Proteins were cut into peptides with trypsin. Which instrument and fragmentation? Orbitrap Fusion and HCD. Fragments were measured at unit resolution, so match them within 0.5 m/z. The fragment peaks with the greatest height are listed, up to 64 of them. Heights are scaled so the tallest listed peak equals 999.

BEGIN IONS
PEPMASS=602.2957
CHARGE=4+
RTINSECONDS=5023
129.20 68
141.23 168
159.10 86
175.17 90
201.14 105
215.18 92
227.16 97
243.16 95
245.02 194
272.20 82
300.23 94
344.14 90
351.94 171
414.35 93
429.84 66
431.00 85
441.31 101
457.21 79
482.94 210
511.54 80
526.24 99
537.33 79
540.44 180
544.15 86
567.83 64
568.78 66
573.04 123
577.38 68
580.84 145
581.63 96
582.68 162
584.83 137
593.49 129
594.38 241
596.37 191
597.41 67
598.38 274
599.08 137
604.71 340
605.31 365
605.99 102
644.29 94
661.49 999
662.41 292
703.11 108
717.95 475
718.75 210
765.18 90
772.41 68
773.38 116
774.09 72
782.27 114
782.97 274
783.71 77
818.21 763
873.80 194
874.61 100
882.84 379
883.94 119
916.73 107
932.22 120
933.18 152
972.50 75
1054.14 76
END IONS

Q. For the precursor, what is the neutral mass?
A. A neutral mass of 2405.154 Da follows from (m/z − 1.00728) × 4.

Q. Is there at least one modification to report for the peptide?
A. No.

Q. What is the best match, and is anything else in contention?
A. {"IWDEVEAELLEDFDNKERR": "secure"}

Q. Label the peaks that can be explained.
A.
immonium W	159.10
y1	175.17
a2	272.20
b2	300.23
y5++	351.94
y7++	482.94
b4-H2O	526.24
y8++	540.44
b4	544.15
y9++	604.71
y10++	661.49
y17+++	703.11
y11++	717.95
y18+++	765.18
b6	772.41
y12++	782.27
y13++	818.21
y14++	882.84
y15++	932.22
b8	972.50
y17++	1054.14

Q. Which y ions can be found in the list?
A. y1, y5, y7, y8, y9, y10, y11, y12, y13, y14, y15, y17 and y18.

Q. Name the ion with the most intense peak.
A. The peak at m/z 661.49 belongs to y10++, i.e. the last 10 residues (LEDFDNKERR), charge 2+.

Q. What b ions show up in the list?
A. b2, b4, b6 and b8.

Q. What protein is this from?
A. Transcriptional regulator, MarR family (TK0001_5374, A0A2N9AXC1), residues 151 to 169 (not unique: other genes encoding it, 1).